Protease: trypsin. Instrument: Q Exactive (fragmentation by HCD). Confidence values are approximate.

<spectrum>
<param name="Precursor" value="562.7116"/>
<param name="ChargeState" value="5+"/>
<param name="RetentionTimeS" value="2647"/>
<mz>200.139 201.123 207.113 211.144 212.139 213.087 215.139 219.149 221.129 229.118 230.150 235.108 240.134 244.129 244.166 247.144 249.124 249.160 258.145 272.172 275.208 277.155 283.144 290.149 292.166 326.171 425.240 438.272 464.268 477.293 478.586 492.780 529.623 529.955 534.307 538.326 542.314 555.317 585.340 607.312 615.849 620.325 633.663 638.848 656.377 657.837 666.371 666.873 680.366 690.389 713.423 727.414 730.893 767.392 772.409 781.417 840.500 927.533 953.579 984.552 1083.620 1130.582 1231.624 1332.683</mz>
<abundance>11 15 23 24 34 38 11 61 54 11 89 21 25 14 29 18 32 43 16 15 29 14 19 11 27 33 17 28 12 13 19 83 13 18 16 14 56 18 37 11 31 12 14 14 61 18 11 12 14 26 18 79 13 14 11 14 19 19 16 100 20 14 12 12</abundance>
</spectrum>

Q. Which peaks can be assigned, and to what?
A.
- internal SL, 201.123
- b_2-18, 212.139
- internal PD, 213.087
- internal FV-28, 219.149
- internal TF-28, 221.129
- internal DI, 229.118
- b_2, 230.150
- internal GSL-18, 240.134
- internal VGS, 244.129
- internal FV, 247.144
- internal TF, 249.124
- internal GSL, 258.145
- y_2, 275.208
- internal AAF, 290.149
- internal YK, 292.166
- internal PDI, 326.171
- internal PDIV, 425.240
- y_3, 438.272
- y_8(2+), 464.268
- y_9(2+), 492.780
- internal PDIVL, 538.326
- y_10(2+), 542.314
- b_5, 555.317
- y_4, 585.340
- y_11(2+), 615.849
- b_12(2+), 638.848
- y_5, 656.377
- y_12(2+), 666.371
- y_12(2+) 13C, 666.873
- b_13-18(2+), 680.366
- y_6, 727.414
- b_14-18(2+), 730.893
- b_15-18(2+), 781.417
- y_7, 840.500
- y_8, 927.533
- y_9, 984.552
- y_10, 1083.620

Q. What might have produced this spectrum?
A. TKPDIVLVHGDTTTTFVGSLAAFYKK
P(correct): 0.99

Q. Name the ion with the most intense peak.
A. m/z 984.552 corresponds to y_9, i.e. the last 9 residues (GSLAAFYKK), charge 1+.

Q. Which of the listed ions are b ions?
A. b2, b5 and b12.

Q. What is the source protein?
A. UDP-N-acetylglucosamine 2-epimerase (non-hydrolyzing) (Cthe_2601, A3DIM2, Acetivibrio thermocellus), residues 88 to 113.